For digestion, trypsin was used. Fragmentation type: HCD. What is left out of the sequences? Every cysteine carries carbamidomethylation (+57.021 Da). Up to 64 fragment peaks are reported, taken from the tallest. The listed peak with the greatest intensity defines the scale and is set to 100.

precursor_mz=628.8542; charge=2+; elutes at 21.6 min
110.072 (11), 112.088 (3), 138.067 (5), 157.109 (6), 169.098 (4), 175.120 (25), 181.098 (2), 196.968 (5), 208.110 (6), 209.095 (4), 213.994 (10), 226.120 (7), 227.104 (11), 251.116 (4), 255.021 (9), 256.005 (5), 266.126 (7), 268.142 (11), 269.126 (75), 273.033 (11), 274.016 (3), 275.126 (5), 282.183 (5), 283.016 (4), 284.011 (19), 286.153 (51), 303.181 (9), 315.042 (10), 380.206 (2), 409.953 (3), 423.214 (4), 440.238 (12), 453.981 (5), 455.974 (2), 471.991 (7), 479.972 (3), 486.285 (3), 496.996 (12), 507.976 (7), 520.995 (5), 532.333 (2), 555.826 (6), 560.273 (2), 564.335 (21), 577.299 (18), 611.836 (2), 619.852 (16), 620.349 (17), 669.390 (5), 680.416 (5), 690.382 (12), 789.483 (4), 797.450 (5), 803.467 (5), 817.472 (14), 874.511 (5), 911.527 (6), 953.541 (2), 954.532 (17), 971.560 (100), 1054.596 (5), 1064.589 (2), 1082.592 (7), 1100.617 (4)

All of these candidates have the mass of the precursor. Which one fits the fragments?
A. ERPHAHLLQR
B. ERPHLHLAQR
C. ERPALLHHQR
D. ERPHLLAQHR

It is C, ERPALLHHQR. Looking at matched b and y ions, we get 9 for A, 9 for B, 15 for C and 9 for D.

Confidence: high, 99%
Peak identities: [(110.072, "immonium H"), (112.088, "immonium R-NH3"), (157.109, "y1-H2O"), (169.098, "internal-PA"), (175.120, "y1"), (266.126, "internal-HQ"), (268.142, "b2-H2O"), (269.126, "b2-NH3"), (275.126, "internal-HH"), (282.183, "internal-PAL"), (286.153, "b2"), (303.181, "y2"), (423.214, "y3-NH3"), (440.238, "y3"), (486.285, "y8++"), (555.826, "y9-NH3++"), (560.273, "y4-NH3"), (564.335, "y9++"), (577.299, "y4"), (619.852, "parent-H2O++"), (620.349, "parent-NH3++"), (669.390, "internal-PALLHH"), (680.416, "b6"), (690.382, "y5"), (789.483, "a7"), (803.467, "y6"), (817.472, "b7"), (874.511, "y7"), (954.532, "b8"), (971.560, "y8"), (1054.596, "a9"), (1064.589, "b9-H2O"), (1082.592, "b9")]